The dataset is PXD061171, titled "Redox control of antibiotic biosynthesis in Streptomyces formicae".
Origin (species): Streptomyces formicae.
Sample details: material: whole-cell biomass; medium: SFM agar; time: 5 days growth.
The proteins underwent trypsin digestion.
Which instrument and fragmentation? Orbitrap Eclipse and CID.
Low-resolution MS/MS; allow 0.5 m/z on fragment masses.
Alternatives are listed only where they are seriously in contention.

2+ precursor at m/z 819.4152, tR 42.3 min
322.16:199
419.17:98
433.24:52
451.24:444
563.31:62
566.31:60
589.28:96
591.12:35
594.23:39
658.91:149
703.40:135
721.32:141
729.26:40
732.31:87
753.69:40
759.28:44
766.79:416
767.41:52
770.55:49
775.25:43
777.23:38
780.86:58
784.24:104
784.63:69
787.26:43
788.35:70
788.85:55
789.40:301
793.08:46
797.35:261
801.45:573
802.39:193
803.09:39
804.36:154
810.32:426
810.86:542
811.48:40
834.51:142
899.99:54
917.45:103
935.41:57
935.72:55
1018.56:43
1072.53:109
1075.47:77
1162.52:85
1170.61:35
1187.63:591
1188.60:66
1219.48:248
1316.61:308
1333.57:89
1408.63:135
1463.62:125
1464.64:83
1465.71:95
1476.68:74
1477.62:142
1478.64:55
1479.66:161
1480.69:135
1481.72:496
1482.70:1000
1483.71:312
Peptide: (+304.21)-NGSGTITHDEFR (99%)
Modifications: a TMTpro tag on the N-terminus
Chemical formula: C63[13C]7H109N19[15N]2O24
Theoretical neutral mass: 1636.8130 Da
Intensity explained: 42%
Backbone bonds with an ion: 11 of 11
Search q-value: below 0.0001
Protein: Calcium binding protein (KY5_7596, A0A291QMA9)
Protein's organism: Streptomyces formicae
Measured neutral mass: 1636.816 Da
Ion assignments:
322.16:199 y2
419.17:98 b1
433.24:52 y3-H2O
451.24:444 y3
563.31:62 b3
566.31:60 y4
589.28:96 ?
591.12:35 ?
594.23:39 ?
658.91:149 b10 2+
703.40:135 b5-H2O or y5
721.32:141 b5
729.26:40 ?
732.31:87 b11 2+
753.69:40 ?
759.28:44 ?
766.79:416 ?
767.41:52 ?
770.55:49 ?
775.25:43 ?
777.23:38 ?
780.86:58 ?
784.24:104 ?
784.63:69 ?
787.26:43 y6-NH3
788.35:70 ?
788.85:55 ?
789.40:301 ?
793.08:46 ?
797.35:261 ?
801.45:573 ?
802.39:193 ?
803.09:39 ?
804.36:154 y6
810.32:426 ?
810.86:542 prec-H2O 2+
811.48:40 ?
834.51:142 b6
899.99:54 ?
917.45:103 y7
935.41:57 b7
935.72:55 ?
1018.56:43 y8
1072.53:109 b8
1075.47:77 y9
1162.52:85 y10
1170.61:35 b9-NH3
1187.63:591 b9
1188.60:66 b9 M+1
1219.48:248 y11
1316.61:308 b10
1333.57:89 ?
1408.63:135 ?
1463.62:125 b11
1464.64:83 b11 M+1
1465.71:95 ?
1476.68:74 ?
1477.62:142 ?
1478.64:55 ?
1479.66:161 ?
1480.69:135 ?
1481.72:496 ?
1482.70:1000 ?
1483.71:312 ?